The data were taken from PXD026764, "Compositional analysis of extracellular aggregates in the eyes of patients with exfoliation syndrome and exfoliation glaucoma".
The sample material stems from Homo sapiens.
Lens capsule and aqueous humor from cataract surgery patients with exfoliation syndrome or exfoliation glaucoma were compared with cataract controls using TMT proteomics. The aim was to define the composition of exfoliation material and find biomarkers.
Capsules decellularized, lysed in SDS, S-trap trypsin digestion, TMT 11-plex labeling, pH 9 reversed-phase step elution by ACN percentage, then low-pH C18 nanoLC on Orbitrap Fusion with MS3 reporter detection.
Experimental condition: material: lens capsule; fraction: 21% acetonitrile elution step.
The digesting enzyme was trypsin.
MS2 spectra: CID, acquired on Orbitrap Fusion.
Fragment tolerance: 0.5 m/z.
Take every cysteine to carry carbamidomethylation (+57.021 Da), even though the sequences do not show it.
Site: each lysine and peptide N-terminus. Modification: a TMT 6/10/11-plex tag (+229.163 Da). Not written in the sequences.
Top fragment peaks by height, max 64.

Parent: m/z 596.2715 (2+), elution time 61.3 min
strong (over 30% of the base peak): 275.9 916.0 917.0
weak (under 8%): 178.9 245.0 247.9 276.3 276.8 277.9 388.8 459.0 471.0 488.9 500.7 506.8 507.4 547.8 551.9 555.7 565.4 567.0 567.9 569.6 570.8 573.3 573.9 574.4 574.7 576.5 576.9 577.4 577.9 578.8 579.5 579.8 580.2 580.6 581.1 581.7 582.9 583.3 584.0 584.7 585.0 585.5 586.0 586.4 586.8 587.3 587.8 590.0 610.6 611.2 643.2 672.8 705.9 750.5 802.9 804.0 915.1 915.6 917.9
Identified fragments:
  275.9 y2
  388.8 y3
  802.9 b4
  804.0 b4 iso1
  916.0 b5
  917.0 b5 iso1
Rank 1: SCYYLPC
Confidence: 0.75
Measured neutral mass: 1190.528 Da